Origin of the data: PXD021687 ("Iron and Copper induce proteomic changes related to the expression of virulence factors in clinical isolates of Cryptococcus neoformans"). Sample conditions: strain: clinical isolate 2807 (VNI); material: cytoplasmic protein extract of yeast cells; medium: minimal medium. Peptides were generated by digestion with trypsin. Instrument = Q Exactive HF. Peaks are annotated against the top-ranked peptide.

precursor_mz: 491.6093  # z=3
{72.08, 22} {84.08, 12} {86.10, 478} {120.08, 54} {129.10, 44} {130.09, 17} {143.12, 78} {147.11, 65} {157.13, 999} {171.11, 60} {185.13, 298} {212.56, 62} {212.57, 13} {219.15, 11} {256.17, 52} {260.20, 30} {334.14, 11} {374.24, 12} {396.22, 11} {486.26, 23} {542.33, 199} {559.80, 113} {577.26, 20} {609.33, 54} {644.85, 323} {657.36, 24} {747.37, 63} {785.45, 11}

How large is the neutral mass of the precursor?
A neutral mass of 1471.806 Da follows from (m/z − 1.00728) × 3.

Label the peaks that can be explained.
147.11: y1, 260.20: y2, 374.24: y3, 542.33: y5, 657.36: y6, 785.45: y7, 486.26: y9^2, 559.80: y10^2, 609.33: y11^2, 644.85: y12^2, 185.13: b2, 256.17: b3, 129.10: y1-H2O, 130.09: y1-NH3, 157.13: a2, 143.12: AV-CO internal, 171.11: AV internal, 334.14: FGE internal, 396.22: PANI internal, 72.08: Imm-V, 84.08: Imm-K-NH3, 86.10: Imm-L/I, 120.08: Imm-F

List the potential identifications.
AIAVFGEKDPANIK
Reliability: 99%

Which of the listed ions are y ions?
y1, y2, y3, y5, y6, y7, y9, y10, y11 and y12.